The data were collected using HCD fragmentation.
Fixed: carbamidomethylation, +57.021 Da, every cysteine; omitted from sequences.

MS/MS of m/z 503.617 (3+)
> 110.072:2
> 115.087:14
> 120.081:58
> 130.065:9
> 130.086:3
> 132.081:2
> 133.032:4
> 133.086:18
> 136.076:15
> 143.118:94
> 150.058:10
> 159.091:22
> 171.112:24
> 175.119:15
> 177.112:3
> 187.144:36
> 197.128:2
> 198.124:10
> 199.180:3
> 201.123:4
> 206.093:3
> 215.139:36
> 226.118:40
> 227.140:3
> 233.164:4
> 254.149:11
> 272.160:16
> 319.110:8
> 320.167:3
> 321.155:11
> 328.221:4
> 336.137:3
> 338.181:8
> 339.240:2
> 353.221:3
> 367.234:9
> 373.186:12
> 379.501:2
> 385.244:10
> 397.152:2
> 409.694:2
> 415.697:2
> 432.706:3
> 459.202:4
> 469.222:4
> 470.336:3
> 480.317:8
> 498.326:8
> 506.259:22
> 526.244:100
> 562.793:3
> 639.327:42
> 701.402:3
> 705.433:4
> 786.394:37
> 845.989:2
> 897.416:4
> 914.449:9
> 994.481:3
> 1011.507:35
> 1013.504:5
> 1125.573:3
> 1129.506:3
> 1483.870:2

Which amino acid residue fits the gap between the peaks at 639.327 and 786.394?
Gap of 147.067 observed, consistent with residue mass 147.068 for phenylalanine (F).

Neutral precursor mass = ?
Computed: 1507.829 Da. Method: (m/z − 1.00728) × 3.

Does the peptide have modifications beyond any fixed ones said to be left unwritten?
No.

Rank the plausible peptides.
1) GITLLPQFLGMYR, almost certain, 99%

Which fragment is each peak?
y4 526.244, a2 143.118, imm(F) 120.081, y5 639.327, PQ internal 226.118, y6 786.394, IT internal 215.139, IT-CO internal 187.144, y8 1011.507, b2 171.112, y8++ 506.259, b3 272.160, y1 175.119, imm(Y) 136.076, PQF internal 373.186, y2-NH3 321.155, b3-H2O 254.149, PQ-CO internal 198.124, b4 385.244, b4-H2O 367.234, y7 914.449, b5-H2O 480.317, y2 338.181, b5 498.326, b7-H2O 705.433, y3 469.222, ITL internal 328.221, y5++ 320.167, a5 470.336, y8-NH3 994.481, y9++ 562.793, IT-H2O internal 197.128

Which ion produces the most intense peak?
Identity of m/z 526.244: y4 - the last 4 residues (GMYR), charge 1+.

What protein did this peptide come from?
Phosphatidylinositol 5-phosphate 4-kinase type-2 alpha (PIP4K2A, P48426), residues 171 to 183.

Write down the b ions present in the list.
b2, b3, b4 and b5.